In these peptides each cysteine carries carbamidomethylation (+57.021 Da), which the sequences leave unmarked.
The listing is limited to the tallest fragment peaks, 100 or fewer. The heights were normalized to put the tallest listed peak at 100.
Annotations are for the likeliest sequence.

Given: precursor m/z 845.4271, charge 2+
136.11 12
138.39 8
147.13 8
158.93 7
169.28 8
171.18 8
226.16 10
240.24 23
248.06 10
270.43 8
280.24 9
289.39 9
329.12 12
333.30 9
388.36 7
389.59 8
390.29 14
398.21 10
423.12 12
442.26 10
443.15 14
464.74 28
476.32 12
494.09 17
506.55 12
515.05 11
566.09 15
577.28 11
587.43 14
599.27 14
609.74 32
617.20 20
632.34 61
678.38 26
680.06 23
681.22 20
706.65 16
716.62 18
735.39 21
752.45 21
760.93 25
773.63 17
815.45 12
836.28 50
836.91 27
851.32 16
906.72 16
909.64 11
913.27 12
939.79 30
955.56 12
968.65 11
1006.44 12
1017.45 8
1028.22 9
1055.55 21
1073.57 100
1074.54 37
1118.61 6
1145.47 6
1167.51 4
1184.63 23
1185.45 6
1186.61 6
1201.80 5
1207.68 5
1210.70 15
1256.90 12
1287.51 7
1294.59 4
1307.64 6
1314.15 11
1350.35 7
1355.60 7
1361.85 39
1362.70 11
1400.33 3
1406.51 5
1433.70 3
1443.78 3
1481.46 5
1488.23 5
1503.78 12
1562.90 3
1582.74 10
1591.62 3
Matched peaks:
ion	m/z
y1	147.13
a2	158.93
b2-18	169.28
b3-18	240.24
y2	248.06
b4	329.12
b6-18	599.27
b6	617.20
y6	632.34
y14^2	752.45
prec-18^2	836.28
b9-17	913.27
y10-18	1055.55
y10	1073.57
y10+i	1074.54
y11-17	1184.63
y11-17+i	1185.45
y11	1201.80
b13	1355.60
y12	1361.85
y12+i	1362.70
y14	1503.78
Proposed peptide: VSAACQPESKPSISTK
ID confidence: 99%
Modified residues: only the fixed ones; Chemical formula: C70H120N20O26S; Error: -0.4 ppm; Bonds covered: 8 of 15; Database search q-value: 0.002; From protein: Vitellogenin 3, phosvitinless isoform X1 (vtg3, A0AC58GPD5); Position in protein: 1162-1177; Residues whose order the peaks leave open: V1-S2, P7-K10, P11-I13

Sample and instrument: Organism(s): Danio rerio. Embryos dissociated with collagenase I; exosomes isolated from supernatant by ultracentrifugation; GFP-trap enrichment; nanoLC C18 100 min gradient on Orbitrap Fusion, HCD with ion trap MS2. Sample conditions: material: extracellular vesicles. The proteins underwent trypsin digestion. The fragmentation method was HCD, and the measurements were made on LTQ Orbitrap. Low-resolution MS/MS; allow 0.5 m/z on fragment masses.